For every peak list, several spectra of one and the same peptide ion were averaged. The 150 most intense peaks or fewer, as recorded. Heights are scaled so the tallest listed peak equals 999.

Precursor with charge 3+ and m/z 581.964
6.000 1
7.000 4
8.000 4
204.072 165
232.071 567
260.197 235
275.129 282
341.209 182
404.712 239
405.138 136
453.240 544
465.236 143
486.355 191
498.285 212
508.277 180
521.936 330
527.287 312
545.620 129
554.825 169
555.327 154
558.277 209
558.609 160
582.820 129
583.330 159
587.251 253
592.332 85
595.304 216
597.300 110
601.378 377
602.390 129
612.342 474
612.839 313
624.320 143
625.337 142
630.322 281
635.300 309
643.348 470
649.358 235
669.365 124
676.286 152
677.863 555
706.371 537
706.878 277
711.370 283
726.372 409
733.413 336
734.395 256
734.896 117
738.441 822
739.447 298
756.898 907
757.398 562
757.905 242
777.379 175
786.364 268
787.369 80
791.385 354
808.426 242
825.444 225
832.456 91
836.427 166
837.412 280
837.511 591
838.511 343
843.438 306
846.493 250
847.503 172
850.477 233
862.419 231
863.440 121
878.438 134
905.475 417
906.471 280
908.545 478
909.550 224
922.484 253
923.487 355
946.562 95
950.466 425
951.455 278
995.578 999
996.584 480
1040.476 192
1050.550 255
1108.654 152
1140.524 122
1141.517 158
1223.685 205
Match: AC[Carbamidomethyl]TGMDLSAVHDILLK (99%)
Modified residues: carbamidomethylation on C2; Matched intensity: 48%
Assigned peaks: 204.07 = a2 | 232.07 = b2 | 260.20 = y2 | 405.14 = internal TGMD | 465.24 = internal VHDI | 486.36 = y4 | 498.29 = y9^2 | 554.83 = y10^2 | 555.33 = y10^2 iso1 | 558.28 = y15^3 | 558.61 = y15^3 iso1 | 601.38 = y5 | 602.39 = y5 iso1 | 612.34 = y11^2 | 612.84 = y11^2 iso1 | 669.37 = y12-NH3^2 | 677.86 = y12^2 | 706.37 = y13^2 | 706.88 = y13^2 iso1 | 738.44 = y6 | 739.45 = y6 iso1 | 756.90 = y14^2 | 757.40 = y14^2 iso1 | 757.91 = y14^2 iso2 | 837.51 = y7 | 838.51 = y7 iso1 | 908.55 = y8 | 909.55 = y8 iso1 | 995.58 = y9 | 996.58 = y9 iso1 | 1108.65 = y10 | 1223.69 = y11

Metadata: In terms of species, the sample is from Zea mays. Precursor fragmentation: CID.